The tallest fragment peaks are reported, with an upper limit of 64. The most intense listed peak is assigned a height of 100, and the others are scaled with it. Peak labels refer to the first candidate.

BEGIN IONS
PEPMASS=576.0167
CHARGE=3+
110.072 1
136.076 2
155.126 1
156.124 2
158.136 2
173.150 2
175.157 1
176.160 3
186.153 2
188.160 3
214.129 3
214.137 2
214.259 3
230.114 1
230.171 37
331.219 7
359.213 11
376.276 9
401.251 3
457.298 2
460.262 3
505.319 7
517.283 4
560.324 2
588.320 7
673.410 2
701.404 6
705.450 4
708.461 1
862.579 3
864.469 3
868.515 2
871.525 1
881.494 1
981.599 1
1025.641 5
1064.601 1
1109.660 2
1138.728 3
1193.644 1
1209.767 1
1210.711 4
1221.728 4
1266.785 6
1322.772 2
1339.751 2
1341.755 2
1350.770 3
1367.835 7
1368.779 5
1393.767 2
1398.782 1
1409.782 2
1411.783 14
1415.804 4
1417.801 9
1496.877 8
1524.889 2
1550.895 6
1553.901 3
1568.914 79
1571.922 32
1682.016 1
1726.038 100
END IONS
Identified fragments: y_1 +K[TMT6plex] 376.276; y_2 +E 505.319; y_3 +K[TMT6plex] 862.579; y_4 +Y 1025.641; y_5 +L 1138.728; y_6 +A 1209.767; y_7 +G 1266.785; y_8 +T 1367.835; b_1 +[TMT6plex]-E 359.213; b_2 +T 460.262; b_3 +G 517.283; b_4 +A 588.320; b_5 +L 701.404; b_6 +Y 864.469; b_7 +K[TMT6plex] 1221.728; b_8 +E 1350.770; a_1 331.219; a_4 560.324; a_5 673.410; a_8 1322.772; prec 1726.038; Y immonium 136.076; tag ion 230.171
Peptide: [TMT6plex]-ETGALYK[TMT6plex]EK[TMT6plex] (confidence 0.99)
Mods: a TMT 6/10/11-plex tag on the N-terminus, a TMT 6/10/11-plex tag on K7 and a TMT 6/10/11-plex tag on K9 | Theoretical neutral mass: 1725.0281 Da | Mass error: +0.1 ppm | Protein match: UDP-glucose:glycoprotein glucosyltransferase 1 (UGGT1, Q9NYU2) | Residues: 1532-1540

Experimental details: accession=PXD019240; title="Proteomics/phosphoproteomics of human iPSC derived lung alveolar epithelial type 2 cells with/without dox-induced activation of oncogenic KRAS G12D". Derived from Homo sapiens. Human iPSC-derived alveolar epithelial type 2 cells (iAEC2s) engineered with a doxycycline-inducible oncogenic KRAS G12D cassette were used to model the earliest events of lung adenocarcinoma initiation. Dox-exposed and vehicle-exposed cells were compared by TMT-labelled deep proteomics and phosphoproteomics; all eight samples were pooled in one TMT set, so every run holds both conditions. Conditions of this sample: strain: iPSC line with NKX2-1 GFP and SFTPC tdTomato reporters; material: iPSC-derived alveolar epithelial type 2 cells; genotype: doxycycline-inducible KRAS G12D in AAVS1; extract: whole proteome; tmt mix: doxycycline vs vehicle. Digestion: trypsin. The mass spectrometer used for acquisition was Q Exactive HF-X. Where isotope peaks gave a fragment's charge, it was converted to its singly charged m/z.